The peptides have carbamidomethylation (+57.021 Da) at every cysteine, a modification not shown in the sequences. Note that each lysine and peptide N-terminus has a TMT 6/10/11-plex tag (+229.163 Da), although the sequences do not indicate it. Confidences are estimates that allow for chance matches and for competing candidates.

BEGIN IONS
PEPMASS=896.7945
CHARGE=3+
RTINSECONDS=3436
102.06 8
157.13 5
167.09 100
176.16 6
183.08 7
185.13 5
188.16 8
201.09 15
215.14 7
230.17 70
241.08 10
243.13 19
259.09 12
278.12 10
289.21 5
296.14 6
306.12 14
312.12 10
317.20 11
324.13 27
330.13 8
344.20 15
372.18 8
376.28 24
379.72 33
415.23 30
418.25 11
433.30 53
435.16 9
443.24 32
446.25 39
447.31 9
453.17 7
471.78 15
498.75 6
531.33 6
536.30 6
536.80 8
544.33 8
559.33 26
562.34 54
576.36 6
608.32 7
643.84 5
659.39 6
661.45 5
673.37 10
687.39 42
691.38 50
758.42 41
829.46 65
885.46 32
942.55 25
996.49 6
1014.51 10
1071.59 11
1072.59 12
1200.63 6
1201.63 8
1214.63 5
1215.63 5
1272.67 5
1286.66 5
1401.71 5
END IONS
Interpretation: SELNRLQ[+0.9840]Q[+0.9840]EETQLEQSIQAGR (tentative)
Neutral mass: 2687.362 Da
Assigned peaks: 102.06 (E immonium) | 230.17 (whole tag) | 289.21 (a1+) | 317.20 (b1+) | 372.18 (internal-LQ[+0.9840]Q[+0.9840]) | 415.23 (b5++) | 418.25 (a2+) | 446.25 (b2+) | 471.78 (b6++) | 531.33 (a3+) | 536.30 (b7++) | 536.80 (b7++ 13C) | 544.33 (y5+) | 559.33 (b3+) | 673.37 (b4+) | 829.46 (b5+) | 942.55 (b6+) | 1071.59 (b7+) | 1072.59 (b7+ 13C) | 1200.63 (b8+) | 1201.63 (b8+ 13C)

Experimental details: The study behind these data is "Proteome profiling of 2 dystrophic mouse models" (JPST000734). Organism of origin: Mus musculus. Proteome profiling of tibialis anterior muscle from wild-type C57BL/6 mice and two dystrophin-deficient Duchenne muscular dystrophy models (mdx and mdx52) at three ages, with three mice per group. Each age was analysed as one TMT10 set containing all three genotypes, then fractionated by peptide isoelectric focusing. Sample details: strain: C57BL/6 background; material: tibialis anterior muscle; health: mixed: healthy and Duchenne muscular dystrophy models; multiplexed genotypes: wild type, mdx, mdx52 (3 mice each); fraction: IEF fraction 24. Proteins were cut into peptides with trypsin. Instrument used: Q Exactive. Fragmentation used: HCD.